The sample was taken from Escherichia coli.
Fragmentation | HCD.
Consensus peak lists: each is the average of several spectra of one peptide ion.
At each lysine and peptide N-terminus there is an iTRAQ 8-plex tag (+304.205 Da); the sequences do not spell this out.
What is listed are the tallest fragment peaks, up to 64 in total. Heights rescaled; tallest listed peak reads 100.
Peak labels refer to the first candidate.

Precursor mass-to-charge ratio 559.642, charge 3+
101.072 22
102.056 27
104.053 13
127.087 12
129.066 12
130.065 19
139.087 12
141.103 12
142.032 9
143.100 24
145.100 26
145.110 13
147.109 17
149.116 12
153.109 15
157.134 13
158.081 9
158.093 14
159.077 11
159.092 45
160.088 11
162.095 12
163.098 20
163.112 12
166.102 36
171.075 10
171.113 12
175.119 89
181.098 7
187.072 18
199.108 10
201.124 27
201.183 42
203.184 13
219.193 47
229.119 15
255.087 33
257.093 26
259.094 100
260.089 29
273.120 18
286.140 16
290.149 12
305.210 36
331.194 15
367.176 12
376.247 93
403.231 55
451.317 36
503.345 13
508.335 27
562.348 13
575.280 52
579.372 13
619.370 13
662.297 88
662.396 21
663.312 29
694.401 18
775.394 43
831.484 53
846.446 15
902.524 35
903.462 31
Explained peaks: y1 +R (175.12); y2 +D (290.15); y3 +L (403.23); y5 +GD (575.28); y6 +S (662.30); y7 +L (775.39); y8 +A (846.45); y9 +G (903.46); b1 +A (376.25); b6 (831.48); b7 +A (902.52); y1-NH3 (158.09); y2-NH3 (273.12); int SGD (260.09); int VAD (286.14); intact tag (305.21); y6 M+1 (663.31)
Sequence: AVADLGALSGDLDR
ID confidence: 99%
Modifications: only the fixed ones
Backbone bonds with an ion: 9 of 13
Taxon: Escherichia coli